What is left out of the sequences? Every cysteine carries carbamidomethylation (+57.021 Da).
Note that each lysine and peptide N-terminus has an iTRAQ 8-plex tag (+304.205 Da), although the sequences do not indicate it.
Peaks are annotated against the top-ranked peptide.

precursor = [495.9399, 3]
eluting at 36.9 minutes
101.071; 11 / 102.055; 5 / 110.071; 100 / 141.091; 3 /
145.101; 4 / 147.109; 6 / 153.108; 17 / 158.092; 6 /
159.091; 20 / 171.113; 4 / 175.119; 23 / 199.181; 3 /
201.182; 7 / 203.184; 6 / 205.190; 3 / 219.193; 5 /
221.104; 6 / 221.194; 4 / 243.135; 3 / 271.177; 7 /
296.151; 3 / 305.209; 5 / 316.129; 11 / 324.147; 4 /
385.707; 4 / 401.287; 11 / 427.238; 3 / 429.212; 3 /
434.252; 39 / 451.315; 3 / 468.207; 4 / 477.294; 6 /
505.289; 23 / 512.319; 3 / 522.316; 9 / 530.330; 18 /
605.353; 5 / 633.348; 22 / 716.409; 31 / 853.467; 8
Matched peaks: 175.119 y1 +R, 401.287 y3 +LL, 530.330 y4 +E, 716.409 y5 +W, 853.467 y6 +H, 427.238 y6++, 434.252 b1 +E, 505.289 b2 +A, 633.348 b3 +Q, 385.707 b4++ +H, 158.092 y1-NH3, 271.177 y2-NH3, 512.319 y4-H2O, 477.294 a2, 605.353 a3, 243.135 int. EL, 296.151 int. HW-CO, 316.129 int. WE, 324.147 int. HW, 429.212 int. WEL, 101.071 Imm-Q, 102.055 Imm-E, 110.071 Imm-H, 159.091 Imm-W
Plausible peptides:
1. EAQHWELLR, almost certain
Theoretical neutral mass: 1484.8043 Da
Explained intensity: 81%
Bond coverage: 7 of 8
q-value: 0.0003
Precursor neutral mass: 1484.798 Da
Stretches of unproven order: none

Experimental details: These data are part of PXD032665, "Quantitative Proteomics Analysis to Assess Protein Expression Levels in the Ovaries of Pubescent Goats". Sample source (organism): Capra hircus. Conditions of this sample: strain: Anhui white goat; material: ovary; itraq mix: prepubertal and pubertal ovaries. Protease for the digest: trypsin. Instrument for these spectra: Q Exactive HF.